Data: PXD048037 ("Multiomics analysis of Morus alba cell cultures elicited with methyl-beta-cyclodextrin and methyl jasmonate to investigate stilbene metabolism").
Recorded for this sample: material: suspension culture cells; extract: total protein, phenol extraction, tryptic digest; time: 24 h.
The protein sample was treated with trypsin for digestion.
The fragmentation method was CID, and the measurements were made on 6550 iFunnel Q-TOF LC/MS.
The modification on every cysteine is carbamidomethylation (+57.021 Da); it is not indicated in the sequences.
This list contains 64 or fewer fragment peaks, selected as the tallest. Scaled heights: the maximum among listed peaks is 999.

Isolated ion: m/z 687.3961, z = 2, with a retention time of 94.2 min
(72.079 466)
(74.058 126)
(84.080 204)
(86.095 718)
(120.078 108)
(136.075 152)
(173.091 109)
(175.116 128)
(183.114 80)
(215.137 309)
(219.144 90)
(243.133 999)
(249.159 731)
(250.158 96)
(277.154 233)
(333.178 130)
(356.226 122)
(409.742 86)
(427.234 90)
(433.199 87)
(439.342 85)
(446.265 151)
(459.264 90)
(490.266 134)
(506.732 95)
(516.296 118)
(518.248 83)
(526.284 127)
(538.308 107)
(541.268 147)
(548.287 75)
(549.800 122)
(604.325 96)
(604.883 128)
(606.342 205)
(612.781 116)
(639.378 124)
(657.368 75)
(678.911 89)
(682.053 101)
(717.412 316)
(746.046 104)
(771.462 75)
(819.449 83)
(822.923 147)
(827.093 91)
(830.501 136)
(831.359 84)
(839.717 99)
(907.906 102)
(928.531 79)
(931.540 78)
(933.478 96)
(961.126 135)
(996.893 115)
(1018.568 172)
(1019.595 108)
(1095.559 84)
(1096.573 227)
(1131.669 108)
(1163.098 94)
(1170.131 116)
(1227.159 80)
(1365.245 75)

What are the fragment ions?
333.178: y3, 446.265: y4, 604.325: y6, 717.412: y7, 830.501: y8, 931.540: y9, 1018.568: y10, 1131.669: y11, 243.133: b2, 928.531: b9, 526.284: b5-H2O, 639.378: b6-H2O, 215.137: a2, 74.058: immonium T, 84.080: immonium K-NH3, 86.095: immonium L/I

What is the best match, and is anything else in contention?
{"LELSTLLSALGEK": "99%"}

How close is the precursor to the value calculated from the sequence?
Referenced to the computed m/z of 687.3979, the error is -2.7 ppm.

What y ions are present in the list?
y3, y4, y6, y7, y8, y9, y10 and y11.

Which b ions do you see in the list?
b2 and b9.

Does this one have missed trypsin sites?
The peptide contains none.